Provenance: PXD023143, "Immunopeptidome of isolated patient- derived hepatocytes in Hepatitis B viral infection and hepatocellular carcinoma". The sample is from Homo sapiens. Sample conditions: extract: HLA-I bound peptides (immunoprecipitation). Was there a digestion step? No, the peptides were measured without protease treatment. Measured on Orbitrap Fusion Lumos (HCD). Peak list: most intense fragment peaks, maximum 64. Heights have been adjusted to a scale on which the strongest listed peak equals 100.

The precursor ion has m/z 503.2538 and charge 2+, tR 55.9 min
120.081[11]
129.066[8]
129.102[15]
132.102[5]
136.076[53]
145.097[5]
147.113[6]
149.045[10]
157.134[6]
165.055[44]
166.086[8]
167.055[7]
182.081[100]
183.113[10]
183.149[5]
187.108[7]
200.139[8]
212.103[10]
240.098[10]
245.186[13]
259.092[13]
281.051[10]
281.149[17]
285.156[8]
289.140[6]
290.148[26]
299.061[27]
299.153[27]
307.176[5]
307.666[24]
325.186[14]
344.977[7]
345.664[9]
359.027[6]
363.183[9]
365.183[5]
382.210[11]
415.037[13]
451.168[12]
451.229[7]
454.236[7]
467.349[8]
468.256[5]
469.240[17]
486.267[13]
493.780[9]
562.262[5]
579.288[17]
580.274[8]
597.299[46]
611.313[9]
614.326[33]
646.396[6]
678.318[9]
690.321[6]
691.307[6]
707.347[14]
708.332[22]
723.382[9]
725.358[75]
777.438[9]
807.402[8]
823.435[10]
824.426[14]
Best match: NPLGSQQVY, 95%
PTMs: none | Chemical formula: C44H68N12O15 | Error: +0.3 ppm | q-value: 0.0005 | Residues the ladder does not order: N1-P2
Peaks accounted for:
120.081[11] [none]
129.066[8] [none]
129.102[15] [none]
132.102[5] [none]
136.076[53] [immonium Y]
145.097[5] [none]
147.113[6] [none]
149.045[10] [none]
157.134[6] [none]
165.055[44] [none]
166.086[8] [none]
167.055[7] [none]
182.081[100] [y1]
183.113[10] [none]
183.149[5] [none]
187.108[7] [none]
200.139[8] [none]
212.103[10] [b2]
240.098[10] [none]
245.186[13] [none]
259.092[13] [none]
281.051[10] [none]
281.149[17] [y2]
285.156[8] [none]
289.140[6] [none]
290.148[26] [none]
299.061[27] [none]
299.153[27] [none]
307.176[5] [b3-18]
307.666[24] [none]
325.186[14] [b3]
344.977[7] [none]
345.664[9] [none]
359.027[6] [none]
363.183[9] [none]
365.183[5] [b4-17]
382.210[11] [b4]
415.037[13] [none]
451.168[12] [none]
451.229[7] [b5-18]
454.236[7] [none]
467.349[8] [none]
468.256[5] [none]
469.240[17] [b5]
486.267[13] [none]
493.780[9] [none]
562.262[5] [none]
579.288[17] [b6-18]
580.274[8] [b6-17]
597.299[46] [b6]
611.313[9] [int. PLGSQQ]
614.326[33] [none]
646.396[6] [none]
678.318[9] [none]
690.321[6] [none]
691.307[6] [none]
707.347[14] [b7-18]
708.332[22] [b7-17]
723.382[9] [none]
725.358[75] [b7]
777.438[9] [none]
807.402[8] [b8-17]
823.435[10] [none]
824.426[14] [b8]